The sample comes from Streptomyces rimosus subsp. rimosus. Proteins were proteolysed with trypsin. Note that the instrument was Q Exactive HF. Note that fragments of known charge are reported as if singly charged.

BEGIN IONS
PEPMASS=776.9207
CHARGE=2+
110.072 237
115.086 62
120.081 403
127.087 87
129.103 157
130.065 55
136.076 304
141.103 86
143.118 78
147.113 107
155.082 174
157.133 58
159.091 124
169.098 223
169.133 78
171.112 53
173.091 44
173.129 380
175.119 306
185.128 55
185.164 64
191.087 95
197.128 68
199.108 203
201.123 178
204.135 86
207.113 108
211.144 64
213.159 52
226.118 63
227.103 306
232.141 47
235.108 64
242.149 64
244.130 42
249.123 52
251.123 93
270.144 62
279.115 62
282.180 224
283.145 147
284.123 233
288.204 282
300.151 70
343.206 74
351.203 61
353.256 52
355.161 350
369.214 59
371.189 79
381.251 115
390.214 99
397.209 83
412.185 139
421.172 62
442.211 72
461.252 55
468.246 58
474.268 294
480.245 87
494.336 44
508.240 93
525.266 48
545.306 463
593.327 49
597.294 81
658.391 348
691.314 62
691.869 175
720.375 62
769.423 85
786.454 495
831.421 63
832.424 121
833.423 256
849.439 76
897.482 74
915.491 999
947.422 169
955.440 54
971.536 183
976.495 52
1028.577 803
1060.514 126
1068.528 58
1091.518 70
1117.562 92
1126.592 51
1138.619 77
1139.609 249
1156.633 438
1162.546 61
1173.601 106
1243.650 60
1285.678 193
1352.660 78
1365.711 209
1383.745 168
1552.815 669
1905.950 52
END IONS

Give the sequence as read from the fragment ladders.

Neutral precursor mass: 1551.827 Da, from m/z 776.9207 at charge 2+.

y-ion ladder, read starting at the C-terminus, from H2O plus a proton (19.018):
y1 175.119: +156.101 = R
y2 288.204: +113.085 = L/I
y 474.268: +186.064 = possibly W, or A + D, or E + G (order not shown)
y 545.306: +71.038 = A
y 658.391: +113.085 = L/I
y 786.454: +128.063 = Q
y 915.491: +129.037 = E
y 1028.577: +113.086 = L/I
y 1156.633: +128.056 = Q
y 1285.678: +129.045 = E
Delta mass, final y ion to intact peptide (MH+): 267.16 = an open gap

The b ions, taken from the N-terminus, build up from a proton (1.007):
b2 171.112: +170.105 = possibly A + V, or G + L/I (order not shown)
b4 397.209: +226.097 = possibly E + P (order not shown)
b5 525.266: +128.057 = Q

b 171.112 plus y 1285.678 differs from the neutral mass plus two protons by 97.05 = P

The steps fix (170.105 Da)PEQLEQLA(186.064 Da)LR, where a mass stands for residues that they leave open. Mass does not tell L from I, so L stands for either.

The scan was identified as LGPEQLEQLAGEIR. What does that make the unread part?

LG weighs 170.106, for the gap of 170.105.
GE weighs 186.064, for the gap of 186.064.
Whole peptide: calculated 1551.826 Da, measured 1551.827.

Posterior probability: 99%
Labelled peaks:
  143.118 a2
  171.112 b2
  175.119 y1
  242.149 LAG internal
  284.123 GPE internal
  288.204 y2
  355.161 PEQ internal
  369.214 a4
  397.209 b4
  412.185 GPEQ internal
  468.246 PEQL internal
  474.268 y4
  508.240 b5-NH3
  525.266 b5
  545.306 y5
  658.391 y6
  691.869 y12²⁺
  720.375 y13²⁺
  769.423 y7-NH3
  786.454 y7
  897.482 y8-H2O
  915.491 y8
  1028.577 y9
  1138.619 y10-H2O
  1139.609 y10-NH3
  1156.633 y10
  1285.678 y11
  1365.711 y12-NH3